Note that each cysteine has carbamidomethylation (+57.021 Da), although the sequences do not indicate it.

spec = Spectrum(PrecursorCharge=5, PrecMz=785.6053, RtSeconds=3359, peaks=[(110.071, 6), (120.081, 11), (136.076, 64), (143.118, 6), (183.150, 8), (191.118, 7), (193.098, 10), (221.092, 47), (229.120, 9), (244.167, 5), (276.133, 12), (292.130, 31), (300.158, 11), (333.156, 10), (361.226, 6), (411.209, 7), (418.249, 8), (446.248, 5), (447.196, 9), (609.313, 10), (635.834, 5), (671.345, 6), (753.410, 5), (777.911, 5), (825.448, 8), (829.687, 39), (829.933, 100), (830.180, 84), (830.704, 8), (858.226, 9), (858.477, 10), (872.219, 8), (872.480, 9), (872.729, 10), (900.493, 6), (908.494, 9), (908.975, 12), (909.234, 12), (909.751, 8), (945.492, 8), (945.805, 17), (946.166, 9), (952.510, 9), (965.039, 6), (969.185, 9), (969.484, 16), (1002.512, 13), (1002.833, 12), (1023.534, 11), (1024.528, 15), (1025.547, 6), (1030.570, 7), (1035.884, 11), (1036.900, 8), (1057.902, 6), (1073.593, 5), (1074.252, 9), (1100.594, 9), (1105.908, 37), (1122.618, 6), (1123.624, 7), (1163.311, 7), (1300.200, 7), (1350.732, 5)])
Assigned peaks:
mz,ion
1105.908,y30+++
221.092,b2 +YG
292.130,b3 +A
609.313,b6 +FGL
193.098,a2
276.133,int(GAF)
300.158,int(LGE)
333.156,int(GAFG)
110.071,imm(H)
120.081,imm(F)
136.076,imm(Y)
Suggested sequence: YGAFGLPITVAHVDGQTHMLFGSDRMELLAHLLGEK [low, 60%]
Precursor neutral mass: 3922.990 Da

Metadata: Species sampled: Homo sapiens. Digestion: trypsin. Fragmentation: HCD.